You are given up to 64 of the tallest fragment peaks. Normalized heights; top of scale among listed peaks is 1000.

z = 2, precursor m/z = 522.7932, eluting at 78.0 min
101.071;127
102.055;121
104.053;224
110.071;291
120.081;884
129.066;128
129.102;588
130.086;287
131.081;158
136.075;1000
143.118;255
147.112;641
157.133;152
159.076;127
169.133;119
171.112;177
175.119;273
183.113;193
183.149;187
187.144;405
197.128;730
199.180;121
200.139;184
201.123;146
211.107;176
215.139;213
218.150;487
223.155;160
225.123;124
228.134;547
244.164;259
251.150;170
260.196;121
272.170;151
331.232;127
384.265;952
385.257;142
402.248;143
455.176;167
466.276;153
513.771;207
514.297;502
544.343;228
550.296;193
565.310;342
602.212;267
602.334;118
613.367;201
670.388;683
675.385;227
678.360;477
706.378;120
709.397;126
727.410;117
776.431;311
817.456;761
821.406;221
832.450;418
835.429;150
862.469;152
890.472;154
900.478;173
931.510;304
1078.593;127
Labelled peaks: 102.055: imm. E, 120.081: imm. F, 175.119: y_1, 200.139: a_2, 211.107: b_2-NH3, 228.134: b_2, 272.170: y_2, 385.257: y_3, 514.297: y_4, 613.367: y_5, 670.388: y_6, 817.456: y_7
Top hit: LNFGVEIPR (prob. 0.50) / LNFGVELPR (prob. 0.50)
Precursor neutral mass: 1043.572 Da

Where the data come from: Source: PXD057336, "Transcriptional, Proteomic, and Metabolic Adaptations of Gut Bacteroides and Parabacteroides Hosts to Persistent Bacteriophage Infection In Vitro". Digestion enzyme: trypsin. MS2 spectra: HCD, acquired on Orbitrap Exploris 480.